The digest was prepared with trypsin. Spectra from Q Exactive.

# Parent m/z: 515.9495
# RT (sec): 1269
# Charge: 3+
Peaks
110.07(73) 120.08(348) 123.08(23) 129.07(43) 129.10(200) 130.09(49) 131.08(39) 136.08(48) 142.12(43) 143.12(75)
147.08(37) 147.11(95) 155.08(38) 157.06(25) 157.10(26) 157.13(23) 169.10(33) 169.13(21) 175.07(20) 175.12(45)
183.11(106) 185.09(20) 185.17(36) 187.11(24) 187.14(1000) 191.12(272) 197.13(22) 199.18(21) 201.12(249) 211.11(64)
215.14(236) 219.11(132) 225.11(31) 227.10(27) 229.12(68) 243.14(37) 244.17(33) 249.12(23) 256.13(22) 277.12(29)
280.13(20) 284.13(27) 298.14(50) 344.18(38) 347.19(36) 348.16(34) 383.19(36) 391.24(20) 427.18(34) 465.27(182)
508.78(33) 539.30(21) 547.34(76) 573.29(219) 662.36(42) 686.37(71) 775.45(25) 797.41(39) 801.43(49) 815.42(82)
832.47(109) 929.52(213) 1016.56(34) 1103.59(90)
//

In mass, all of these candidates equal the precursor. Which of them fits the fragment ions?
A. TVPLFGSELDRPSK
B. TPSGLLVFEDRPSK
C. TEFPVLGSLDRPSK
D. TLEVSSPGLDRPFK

Candidate D.

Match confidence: high, 99%
Ions assigned:
| m/z | ion |
|---|---|
| 120.08 | imm F |
| 129.10 | y1-H2O |
| 130.09 | y1-NH3 |
| 147.08 | int. SS-CO |
| 147.11 | y1 |
| 155.08 | int. PG |
| 157.06 | int. SS-H2O |
| 157.10 | int. SP-CO |
| 169.10 | int. VS-H2O |
| 175.07 | int. SS |
| 185.09 | int. SP |
| 187.11 | int. VS |
| 187.14 | a2 |
| 197.13 | b2-H2O |
| 201.12 | int. EV-CO |
| 211.11 | int. EV-H2O |
| 215.14 | b2 |
| 229.12 | int. EV |
| 243.14 | int. LE |
| 344.18 | b3 |
| 383.19 | int. PGLD |
| 391.24 | y3 |
| 465.27 | y8(2+) |
| 508.78 | y9(2+) |
| 539.30 | int. PGLDR |
| 547.34 | y4 |
| 662.36 | y5 |
| 775.45 | y6 |
| 832.47 | y7 |
| 929.52 | y8 |
| 1016.56 | y9 |
| 1103.59 | y10 |